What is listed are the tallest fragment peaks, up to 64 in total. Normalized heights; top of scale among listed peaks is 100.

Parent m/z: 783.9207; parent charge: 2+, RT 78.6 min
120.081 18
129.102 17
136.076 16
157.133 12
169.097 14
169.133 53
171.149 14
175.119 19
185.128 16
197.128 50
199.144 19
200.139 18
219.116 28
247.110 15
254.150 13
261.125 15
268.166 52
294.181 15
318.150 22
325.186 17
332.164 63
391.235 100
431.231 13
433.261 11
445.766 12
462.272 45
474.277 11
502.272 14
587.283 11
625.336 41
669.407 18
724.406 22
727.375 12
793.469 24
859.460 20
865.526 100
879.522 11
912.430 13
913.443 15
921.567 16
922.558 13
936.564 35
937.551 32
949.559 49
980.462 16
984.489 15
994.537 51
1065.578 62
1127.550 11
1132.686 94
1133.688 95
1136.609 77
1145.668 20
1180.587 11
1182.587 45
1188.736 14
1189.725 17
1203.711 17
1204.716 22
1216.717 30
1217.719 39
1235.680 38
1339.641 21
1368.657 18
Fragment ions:
ion	m/z
Imm-F	120.081
y1-H2O	129.102
Imm-Y	136.076
a2	157.133
b2	185.128
b3-CH4SO	268.166
y2	294.181
int. M[+15.9949]VA	318.150
b3	332.164
y3	391.235
b4	431.231
y4	462.272
a5	474.277
b5	502.272
y5	625.336
y6	724.406
y9	994.537
y10	1065.578
y11	1136.609
y12	1235.680
Candidates, best first:
#1 ALM[+15.9949]VAAGNVVYAPFK (confidence 99%)
PTMs: oxidation on M3 | Molecular formula: C73H115N17O19S | Calculated monoisotopic mass: 1565.8276 Da | Precursor error: -0.5 ppm | Explained intensity: 38% | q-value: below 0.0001 | Protein: Transmembrane protein (TGME49_253370, S8GTD8) | Organism: Toxoplasma gondii | Residues the ladder does not order: A1-L2, G7-V9, F14-K15

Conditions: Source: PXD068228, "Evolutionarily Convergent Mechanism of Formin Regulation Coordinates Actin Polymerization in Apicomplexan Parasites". The sample under study is from Toxoplasma gondii ME49. Sample conditions: strain: ME49; extract: in-gel tryptic digest. The digest was prepared with trypsin. MS instrument: Orbitrap Eclipse.